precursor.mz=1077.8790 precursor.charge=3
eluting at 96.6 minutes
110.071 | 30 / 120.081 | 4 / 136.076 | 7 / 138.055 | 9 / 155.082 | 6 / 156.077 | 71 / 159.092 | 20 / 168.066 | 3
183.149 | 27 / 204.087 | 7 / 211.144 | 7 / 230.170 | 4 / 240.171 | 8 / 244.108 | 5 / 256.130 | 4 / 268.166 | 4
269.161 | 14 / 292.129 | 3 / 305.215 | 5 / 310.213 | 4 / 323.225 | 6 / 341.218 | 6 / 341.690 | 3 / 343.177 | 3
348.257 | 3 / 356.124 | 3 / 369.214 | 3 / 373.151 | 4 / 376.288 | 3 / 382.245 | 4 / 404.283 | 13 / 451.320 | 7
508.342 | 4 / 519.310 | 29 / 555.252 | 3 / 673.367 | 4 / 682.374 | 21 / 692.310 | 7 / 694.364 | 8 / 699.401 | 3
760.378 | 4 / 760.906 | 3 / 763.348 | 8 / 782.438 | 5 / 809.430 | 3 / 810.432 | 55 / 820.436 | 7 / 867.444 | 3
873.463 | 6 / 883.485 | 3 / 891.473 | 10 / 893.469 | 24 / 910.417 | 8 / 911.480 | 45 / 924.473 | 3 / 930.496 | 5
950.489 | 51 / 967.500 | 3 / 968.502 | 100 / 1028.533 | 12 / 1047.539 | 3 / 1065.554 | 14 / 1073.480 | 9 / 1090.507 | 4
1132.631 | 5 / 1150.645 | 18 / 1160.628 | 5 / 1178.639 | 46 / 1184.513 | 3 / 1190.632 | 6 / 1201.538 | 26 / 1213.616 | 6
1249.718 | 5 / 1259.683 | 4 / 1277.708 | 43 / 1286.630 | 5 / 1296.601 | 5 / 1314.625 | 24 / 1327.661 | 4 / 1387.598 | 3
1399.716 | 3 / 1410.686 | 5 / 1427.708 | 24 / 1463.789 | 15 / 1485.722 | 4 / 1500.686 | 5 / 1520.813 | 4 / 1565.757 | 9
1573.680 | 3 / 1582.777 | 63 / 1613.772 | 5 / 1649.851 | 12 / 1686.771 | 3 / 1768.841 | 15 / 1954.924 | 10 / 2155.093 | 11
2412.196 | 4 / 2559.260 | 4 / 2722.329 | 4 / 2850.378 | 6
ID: [TMTpro]-VDYQTGPIVWGEPGTNGQHAFYQLIH
Posterior probability: 99%
Alternative assignments: none close
Monoisotopic mass: 3230.6110 Da
Mass error: +1.3 ppm
Backbone bonds with an ion: 23 of 25
Source protein: Glucose-6-phosphate isomerase (Gpi, Q6P6V0)
Protein positions: 371-396
Species: Rattus norvegicus
Measured neutral mass: 3230.615 Da
Termini: one end was not made by the enzyme
Stretches of unproven order: G14-T15, G17-Q18
Peak assignments:
| m/z | ion |
|---|---|
| 156.077 | y1 |
| 269.161 | y2 |
| 382.245 | y3 |
| 673.367 | y5 |
| 820.436 | y6 |
| 891.473 | y7 |
| 1028.533 | y8 |
| 1213.616 | y10 |
| 1327.661 | y11 |
| 1485.722 | y13 |
| 1582.777 | y14 |
| 1768.841 | y16 |
| 1954.924 | y17 |
| 404.283 | b1 |
| 519.310 | b2 |
| 682.374 | b3 |
| 810.432 | b4 |
| 911.480 | b5 |
| 968.502 | b6 |
| 1065.554 | b7 |
| 1178.639 | b8 |
| 1277.708 | b9 |
| 1463.789 | b10 |
| 1520.813 | b11 |
| 1649.851 | b12 |
| 2412.196 | b20 |
| 2559.260 | b21 |
| 2722.329 | b22 |
| 2850.378 | b23 |
| 1410.686 | y12-18 |
| 1565.757 | y14-17 |
| 893.469 | b5-18 |
| 950.489 | b6-18 |
| 1047.539 | b7-18 |
| 1160.628 | b8-18 |
| 376.288 | a1 |
| 782.438 | a4 |
| 883.485 | a5 |
| 1150.645 | a8 |
| 1249.718 | a9 |
| 155.082 | internal GP |
| 183.149 | internal PI-28 |
| 211.144 | internal PI |
| 244.108 | internal WG |
| 256.130 | internal TGP |
| 268.166 | internal GPI |
| 292.129 | internal YQ |
| 310.213 | internal PIV |
| 343.177 | internal VWG |
| 369.214 | internal TGPI |
| 373.151 | internal WGE |
| 555.252 | internal PGTNGQ |
| 110.071 | imm H |
| 120.081 | imm F |
| 136.076 | imm Y |
| 159.092 | imm W |
| 305.215 | intact tag |

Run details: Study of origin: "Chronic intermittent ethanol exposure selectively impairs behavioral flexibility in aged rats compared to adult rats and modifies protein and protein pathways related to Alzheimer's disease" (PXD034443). Sample: Rattus norvegicus. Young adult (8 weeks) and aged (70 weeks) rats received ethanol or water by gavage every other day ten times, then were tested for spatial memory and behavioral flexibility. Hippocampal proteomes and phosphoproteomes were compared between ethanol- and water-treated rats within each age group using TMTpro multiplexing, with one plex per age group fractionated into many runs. Recorded for this sample: material: hippocampus; time: young adult (8 weeks old at start); tmt mix: ethanol gavage and water gavage rats; fraction: 3. Peptides were produced with trypsin as the protease. The peptides were measured on Q Exactive HF.